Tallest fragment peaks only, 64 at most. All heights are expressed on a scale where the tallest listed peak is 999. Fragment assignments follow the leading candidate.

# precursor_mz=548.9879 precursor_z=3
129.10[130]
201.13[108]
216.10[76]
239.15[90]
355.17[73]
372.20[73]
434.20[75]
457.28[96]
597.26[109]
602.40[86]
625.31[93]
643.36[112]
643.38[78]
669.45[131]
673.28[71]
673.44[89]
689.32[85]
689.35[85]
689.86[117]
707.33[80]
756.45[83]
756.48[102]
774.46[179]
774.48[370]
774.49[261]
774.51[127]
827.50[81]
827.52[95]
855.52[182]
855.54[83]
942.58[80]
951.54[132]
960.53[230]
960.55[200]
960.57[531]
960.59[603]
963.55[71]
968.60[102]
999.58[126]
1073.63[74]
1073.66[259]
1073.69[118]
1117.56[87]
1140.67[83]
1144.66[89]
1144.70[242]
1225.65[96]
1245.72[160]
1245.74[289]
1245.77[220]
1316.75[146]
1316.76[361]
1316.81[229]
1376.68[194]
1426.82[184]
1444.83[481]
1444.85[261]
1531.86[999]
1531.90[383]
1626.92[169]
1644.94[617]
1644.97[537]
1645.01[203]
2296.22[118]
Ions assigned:
602.40 → y5
673.44 → y6 +A
774.48 → y7 +T
960.57 → y8 +W
1073.66 → y9 +I
1144.70 → y10 +A
1245.74 → y11 +T
1316.76 → y12 +A
1444.83 → y13 +Q
1531.86 → y14 +S
201.13 → b2 +IS
756.48 → y7-18
942.58 → y8-18
1426.82 → y13-18
1644.97 → prec
372.20 → int. QATA
Interpretation: ISQATAIWTARKIVS (99%)
Mods: none | Chemical formula: C74H125N21O21 | Precursor mass error: +3.6 ppm | Intensity explained: 40% | Bonds covered: 10 of 14 | Species: Homo sapiens | Neutral mass: 1643.942 Da

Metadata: The sample analysed here came from Homo sapiens. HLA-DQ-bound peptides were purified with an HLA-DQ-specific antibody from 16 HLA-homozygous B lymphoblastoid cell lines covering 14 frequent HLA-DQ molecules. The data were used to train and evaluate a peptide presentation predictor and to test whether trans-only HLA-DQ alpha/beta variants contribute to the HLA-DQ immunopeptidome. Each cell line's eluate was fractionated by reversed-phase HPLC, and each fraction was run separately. Experimental condition: run type: fraction series; strain: IHW09100; material: HLA-homozygous B lymphoblastoid cells; medium: RPMI with 15% fetal bovine serum and sodium pyruvate; extract: HLA-DQ-bound peptides (SPVL3 antibody affinity eluate); fraction: RP-HPLC fraction 22. No protease was added before measurement. Source instrument: TripleTOF 5600.